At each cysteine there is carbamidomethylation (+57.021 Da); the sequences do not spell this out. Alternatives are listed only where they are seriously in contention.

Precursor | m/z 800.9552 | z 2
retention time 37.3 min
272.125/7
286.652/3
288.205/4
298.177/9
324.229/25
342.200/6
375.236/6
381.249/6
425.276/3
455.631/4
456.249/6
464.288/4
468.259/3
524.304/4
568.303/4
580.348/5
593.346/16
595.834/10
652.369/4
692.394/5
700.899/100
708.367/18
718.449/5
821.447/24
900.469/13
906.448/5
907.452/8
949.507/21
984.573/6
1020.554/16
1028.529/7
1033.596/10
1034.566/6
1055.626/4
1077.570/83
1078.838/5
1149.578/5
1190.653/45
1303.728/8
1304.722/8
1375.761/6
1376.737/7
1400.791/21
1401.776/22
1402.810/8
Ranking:
- TVPLLGAQLDAFSLR (prob. 99%)
Chemical formula: C73H121N19O21; Monoisotopic mass: 1599.8984 Da; Error: -1.6 ppm; Intensity explained: 73%; Bond coverage: 11 of 14; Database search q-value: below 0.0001; Source protein: Uncharacterized protein (MXAN_7134, Q1CWH6); Protein positions: 217-231; Residues the ladder does not order: T1-V2, A11-F12, L14-R15
Peak assignments:
288.205 → y2
298.177 → b3
324.229 → int(PLL)
375.236 → y3
381.249 → int(PLLG)
580.348 → int(PLLGAQ)
593.346 → y5
595.834 → y11^2+
652.369 → y12^2+
692.394 → y13-17^2+
700.899 → y13^2+
708.367 → y6
821.447 → y7
949.507 → y8
1020.554 → y9
1077.570 → y10
1190.653 → y11
1303.728 → y12
1304.722 → y12 M+1
1400.791 → y13

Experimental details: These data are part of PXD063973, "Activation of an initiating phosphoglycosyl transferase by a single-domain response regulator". The sample under study is from Myxococcus xanthus DK 1622. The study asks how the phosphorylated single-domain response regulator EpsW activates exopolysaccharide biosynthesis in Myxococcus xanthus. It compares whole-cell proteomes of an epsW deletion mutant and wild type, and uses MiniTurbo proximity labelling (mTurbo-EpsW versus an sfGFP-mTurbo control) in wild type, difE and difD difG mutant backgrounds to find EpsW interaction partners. Sample conditions: strain: DK1622 background; material: cells. The enzyme used for digestion was trypsin. Data were collected with HCD fragmentation on Orbitrap Exploris 480.